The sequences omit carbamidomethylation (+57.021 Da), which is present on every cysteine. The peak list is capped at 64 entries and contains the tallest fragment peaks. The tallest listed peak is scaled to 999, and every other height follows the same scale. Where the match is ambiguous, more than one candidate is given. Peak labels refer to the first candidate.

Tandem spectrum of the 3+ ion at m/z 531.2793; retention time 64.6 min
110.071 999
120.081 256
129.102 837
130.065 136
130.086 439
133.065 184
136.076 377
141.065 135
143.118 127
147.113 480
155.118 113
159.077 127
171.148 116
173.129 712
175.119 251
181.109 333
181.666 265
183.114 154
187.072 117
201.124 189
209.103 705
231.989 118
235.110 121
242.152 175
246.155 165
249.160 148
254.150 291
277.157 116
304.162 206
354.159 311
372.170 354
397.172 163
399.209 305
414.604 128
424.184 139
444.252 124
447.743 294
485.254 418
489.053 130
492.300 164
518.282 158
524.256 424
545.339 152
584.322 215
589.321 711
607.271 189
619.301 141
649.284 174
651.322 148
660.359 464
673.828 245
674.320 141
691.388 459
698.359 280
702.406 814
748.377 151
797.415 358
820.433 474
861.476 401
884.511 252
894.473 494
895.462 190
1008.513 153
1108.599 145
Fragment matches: 110.071: imm H | 129.102: y1-H2O | 209.103: b2 | 894.473: y8 | 147.113: y1 | 660.359: y6 | 130.086: y1-NH3 | 524.256: b9^2 | 485.254: b4 | 136.076: imm Y | 797.415: y7 | 372.170: b3 | 181.109: a2 | 354.159: b3-H2O | 399.209: y7^2 | 447.743: y8^2 | 698.359: b6 | 673.828: b12^2 | 584.322: b5 | 1008.513: y9 | 545.339: y5 | 249.160: internal YL-CO | 159.077: internal EG-CO | 235.110: internal AY | 187.072: internal EG | 277.157: internal YL
Hits: {"HAYLVNPHDLEGVK": 0.99}
Matched intensity: 51%
Bond coverage: 10 of 13
Measured neutral mass: 1590.816 Da

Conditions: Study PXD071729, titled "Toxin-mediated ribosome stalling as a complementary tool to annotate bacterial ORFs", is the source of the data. Species of origin: Mycobacterium tuberculosis H37Rv. Proteins were proteolysed with trypsin. MS instrument: Orbitrap Eclipse.